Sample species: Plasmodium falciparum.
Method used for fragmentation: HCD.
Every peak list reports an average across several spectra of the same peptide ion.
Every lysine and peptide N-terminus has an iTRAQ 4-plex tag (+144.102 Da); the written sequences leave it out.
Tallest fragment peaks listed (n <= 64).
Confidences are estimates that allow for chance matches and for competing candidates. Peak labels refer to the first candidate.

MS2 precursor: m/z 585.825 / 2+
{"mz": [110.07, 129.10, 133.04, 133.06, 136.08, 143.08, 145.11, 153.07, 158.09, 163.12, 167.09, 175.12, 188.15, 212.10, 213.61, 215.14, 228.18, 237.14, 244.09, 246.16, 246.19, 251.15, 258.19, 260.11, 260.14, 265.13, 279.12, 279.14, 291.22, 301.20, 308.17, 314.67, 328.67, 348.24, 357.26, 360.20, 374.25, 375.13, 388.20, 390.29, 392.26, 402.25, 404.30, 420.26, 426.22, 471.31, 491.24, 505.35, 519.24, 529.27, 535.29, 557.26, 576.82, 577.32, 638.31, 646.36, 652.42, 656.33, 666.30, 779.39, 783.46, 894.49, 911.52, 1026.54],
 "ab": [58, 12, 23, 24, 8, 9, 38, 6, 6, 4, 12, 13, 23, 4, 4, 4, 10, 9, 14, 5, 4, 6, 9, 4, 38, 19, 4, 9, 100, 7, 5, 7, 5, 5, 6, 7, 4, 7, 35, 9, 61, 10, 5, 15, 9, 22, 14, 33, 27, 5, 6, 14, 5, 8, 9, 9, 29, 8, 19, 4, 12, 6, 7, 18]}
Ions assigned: y1+ (291.22), y2+ (392.26), b1+ (260.14), tag ion (145.11), b2+ (388.20), y3+ (505.35), y4+ (652.42), b3+ (519.24), b4+ (666.30), a3+ (491.24), y5+ (783.46), a4+ (638.31), prec-NH3++ (577.32), a2+ (360.20), y6+ (911.52), y6-NH3+ (894.49), prec-H2O++ (576.82), b5+ (779.39), internal-LT (215.14), internal-MF (279.12), y2-H2O+ (374.25), internal-QM (260.11)
Proposed peptides:
- DQMFLTK	99%
Modified residues: only the fixed ones
Explained intensity: 51%
Bonds covered: 6 of 6